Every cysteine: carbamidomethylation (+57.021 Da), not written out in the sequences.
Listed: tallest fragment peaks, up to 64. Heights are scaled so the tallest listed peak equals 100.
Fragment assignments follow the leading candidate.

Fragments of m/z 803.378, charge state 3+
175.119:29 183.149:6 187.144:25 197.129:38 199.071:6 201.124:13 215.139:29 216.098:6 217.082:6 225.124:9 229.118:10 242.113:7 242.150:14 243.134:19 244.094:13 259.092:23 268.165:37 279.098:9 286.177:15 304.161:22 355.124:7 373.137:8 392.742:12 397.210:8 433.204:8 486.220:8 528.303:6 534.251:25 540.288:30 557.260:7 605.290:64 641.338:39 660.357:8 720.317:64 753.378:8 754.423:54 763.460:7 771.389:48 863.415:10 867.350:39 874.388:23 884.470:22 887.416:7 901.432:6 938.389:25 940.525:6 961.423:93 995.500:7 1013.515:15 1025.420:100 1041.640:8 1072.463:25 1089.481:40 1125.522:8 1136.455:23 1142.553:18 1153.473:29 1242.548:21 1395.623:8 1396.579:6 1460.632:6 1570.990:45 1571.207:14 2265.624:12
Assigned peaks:
  175.119 y1
  187.144 a2
  197.129 b2-H2O
  215.139 b2
  216.098 internal QS
  225.124 internal LE-H2O
  242.150 internal QL
  243.134 internal LE
  244.094 internal DQ
  259.092 internal EE
  268.165 b3-H2O
  286.177 b3
  304.161 y2
  355.124 internal EDQ-H2O
  373.137 internal EDQ
  433.204 y3
  486.220 internal LEDQ
  528.303 b5
  534.251 y4
  605.290 y5
  720.317 y6
  753.378 b7-H2O
  771.389 b7
  867.350 y7
  874.388 y15-H2O++
  884.470 b8
  938.389 y8
  961.423 y9-CH4SO
  995.500 b9-H2O
  1013.515 b9
  1025.420 y9
  1089.481 y10-CH4SO
  1125.522 b10-NH3
  1136.455 y10-NH3
  1142.553 b10
  1153.473 y10
Matches: {"ITALEDQLEEIQSAM[Oxidation]DATEER": "firm, 99%"}
Backbone bonds with an ion: 17 of 20; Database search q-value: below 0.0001; Measured neutral mass: 2407.112 Da; Order not shown by the fragments: I1-T2, L4-E5, D6-Q7

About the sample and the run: The sample under study is from Schistosoma mansoni. The sample: material: esophageal fragment; time: adult, 45 days after mouse infection. Digestion was done with trypsin.